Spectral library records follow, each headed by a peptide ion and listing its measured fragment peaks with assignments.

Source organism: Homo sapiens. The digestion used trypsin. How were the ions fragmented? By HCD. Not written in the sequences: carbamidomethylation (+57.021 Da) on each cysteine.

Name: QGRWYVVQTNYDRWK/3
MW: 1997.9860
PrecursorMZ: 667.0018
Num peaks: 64
101.071 47 a1+
101.729 5
107.757 5
107.763 5
110.071 10
117.102 6
120.080 5
129.102 18 y1-H2O+
130.066 9
130.086 15 y1-NH3+
136.076 39 immonium Y
139.392 5
147.113 21 y1+
148.097 16
171.113 8
185.129 8
216.174 5
228.136 12 internal VQ
367.616 5
439.676 5
489.298 16 y3+
529.262 5
558.779 5
604.331 18
663.351 9
674.317 18
691.332 59 b5+
692.350 15
694.171 5
701.885 5
762.427 16
767.388 36 y5+
768.403 8
772.495 5
773.391 11
790.401 100 b6+
854.403 8
861.470 20 a7+
862.497 7
864.424 8
872.458 7
881.425 59 y6+
882.453 13
889.470 61 b7+
939.545 5
965.477 16
982.475 87 y7+
1017.530 24 b8+
1018.570 9
1034.597 9
1039.570 6
1075.532 9
1076.527 10
1093.503 37 y8-NH3+
1094.548 14
1110.529 61 y8+
1209.653 24
1332.697 7
1510.804 6
1530.013 9
1582.843 5
1834.756 6
1868.845 5
1963.457 9
How sure: high